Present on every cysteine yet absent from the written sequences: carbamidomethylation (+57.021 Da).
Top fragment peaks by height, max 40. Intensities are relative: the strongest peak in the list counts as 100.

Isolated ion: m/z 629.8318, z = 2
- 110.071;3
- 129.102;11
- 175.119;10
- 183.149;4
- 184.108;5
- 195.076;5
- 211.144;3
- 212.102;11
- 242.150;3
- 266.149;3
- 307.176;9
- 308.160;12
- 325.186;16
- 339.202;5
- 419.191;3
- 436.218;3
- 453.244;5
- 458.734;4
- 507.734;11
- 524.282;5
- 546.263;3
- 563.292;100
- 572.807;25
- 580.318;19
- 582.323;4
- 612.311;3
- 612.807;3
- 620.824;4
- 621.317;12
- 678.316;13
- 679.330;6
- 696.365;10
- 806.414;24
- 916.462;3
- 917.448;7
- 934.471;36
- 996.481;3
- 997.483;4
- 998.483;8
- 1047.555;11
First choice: NPLQKDPQYR (0.99)
Modified residues: none
Monoisotopic mass: 1257.6466 Da
Precursor mass error: +2.0 ppm
Bonds covered: 7 of 9
Protein: Protein phosphatase 1 regulatory subunit 7 (PPP1R7, Q15435)
Location: 331-340
Protein's organism: Homo sapiens
Observed mass: 1257.649 Da
Order not shown by the fragments: P7-Y9
Peaks accounted for: 175.12 [y1]; 183.15 [internal-PL-CO]; 184.11 [a2]; 195.08 [b2-NH3]; 211.14 [internal-PL]; 212.10 [b2]; 242.15 [internal-LQ]; 307.18 [b3-H2O]; 308.16 [b3-NH3]; 325.19 [b3]; 339.20 [internal-PLQ]; 436.22 [b4-NH3]; 453.24 [b4]; 458.73 [y7-H2O++]; 524.28 [y8++]; 546.26 [y4-NH3]; 563.29 [y4]; 572.81 [y9++]; 582.32 [internal-PLQKD]; 620.82 [p-H2O++]; 621.32 [p-NH3++]; 678.32 [y5]; 696.37 [b6]; 806.41 [y6]; 916.46 [y7-H2O]; 917.45 [y7-NH3]; 934.47 [y7]; 1047.56 [y8]

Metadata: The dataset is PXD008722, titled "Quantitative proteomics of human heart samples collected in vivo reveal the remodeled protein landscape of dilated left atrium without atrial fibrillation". This one is from Homo sapiens. Recorded for this sample: material: right atrium biopsy; clinical group: mitral valve regurgitation; fraction: 12. Proteolysis was carried out with trypsin. Peptides were fragmented with HCD and the spectra were recorded on Q Exactive.